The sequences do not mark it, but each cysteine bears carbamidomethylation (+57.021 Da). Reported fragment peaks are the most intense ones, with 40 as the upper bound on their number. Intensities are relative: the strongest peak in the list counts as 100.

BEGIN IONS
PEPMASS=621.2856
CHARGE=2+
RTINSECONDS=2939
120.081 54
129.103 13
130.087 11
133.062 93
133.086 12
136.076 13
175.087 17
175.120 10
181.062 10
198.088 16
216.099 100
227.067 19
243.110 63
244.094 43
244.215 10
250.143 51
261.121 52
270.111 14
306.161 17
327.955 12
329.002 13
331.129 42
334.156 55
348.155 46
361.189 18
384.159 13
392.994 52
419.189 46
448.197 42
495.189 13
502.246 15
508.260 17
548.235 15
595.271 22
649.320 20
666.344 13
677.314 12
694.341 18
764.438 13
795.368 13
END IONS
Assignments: 133.062: y1 +N | 261.121: y2 +Q | 348.155: y3 +S | 419.189: y4 +A | 548.235: y5 +E | 334.156: b2 +FW | 448.197: b3 +N | 595.271: b4 +F | 694.341: b5 +V | 243.110: y2-18 | 244.094: y2-17 | 331.129: y3-17 | 677.314: b5-17 | 306.161: a2 | 666.344: a5 | 198.088: internal-SQ-18 | 216.099: internal-SQ | 361.189: internal-NFV | 120.081: imm(F)
What it could be:
* FWNFVEASQN (confidence 99%)
Monoisotopic mass: 1240.5513 Da
Precursor mass error: +4.3 ppm
Share of listed intensity explained: 68%
From protein: UDP-glucose:glycoprotein glucosyltransferase 1 (UGGT1, Q9NYU2)
Protein positions: 76-85
Species: Homo sapiens
Neutral mass: 1240.557 Da
Order not shown by the fragments: F1-W2

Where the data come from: Species of origin: Homo sapiens. MS2 fragmentation method: HCD.